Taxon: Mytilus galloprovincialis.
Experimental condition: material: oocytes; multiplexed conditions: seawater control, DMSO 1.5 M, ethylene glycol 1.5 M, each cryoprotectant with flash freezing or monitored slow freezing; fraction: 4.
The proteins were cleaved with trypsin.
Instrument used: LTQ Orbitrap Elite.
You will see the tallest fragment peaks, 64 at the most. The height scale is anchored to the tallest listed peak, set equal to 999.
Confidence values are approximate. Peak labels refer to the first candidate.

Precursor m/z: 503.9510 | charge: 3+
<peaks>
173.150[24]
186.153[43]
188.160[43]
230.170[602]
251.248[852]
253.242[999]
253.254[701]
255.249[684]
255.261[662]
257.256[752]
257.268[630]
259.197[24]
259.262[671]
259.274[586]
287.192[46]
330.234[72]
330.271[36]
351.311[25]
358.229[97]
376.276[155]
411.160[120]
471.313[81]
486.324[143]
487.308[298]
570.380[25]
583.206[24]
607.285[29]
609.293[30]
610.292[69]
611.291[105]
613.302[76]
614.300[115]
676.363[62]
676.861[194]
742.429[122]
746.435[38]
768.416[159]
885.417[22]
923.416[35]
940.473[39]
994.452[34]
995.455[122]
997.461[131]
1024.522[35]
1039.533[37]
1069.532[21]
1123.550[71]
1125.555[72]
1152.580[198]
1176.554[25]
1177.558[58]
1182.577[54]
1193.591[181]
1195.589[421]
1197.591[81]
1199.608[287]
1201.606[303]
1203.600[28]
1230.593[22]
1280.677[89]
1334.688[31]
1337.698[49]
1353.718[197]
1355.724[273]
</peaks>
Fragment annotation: 230.170 [intact tag]; 259.197 [a1]; 287.192 [b1]; 330.234 [a2]; 358.229 [b2]; 376.276 [y1]; 471.313 [b3]; 486.324 [y2-18]; 487.308 [y2-17]; 570.380 [b4]; 746.435 [y4]; 940.473 [y6]; 1039.533 [y7]
Peptide candidates:
1. (+229.16)-GALVGDNQQK(+229.16), carrying a sodium ion in place of a proton (+21.982 Da) at an undetermined site, about even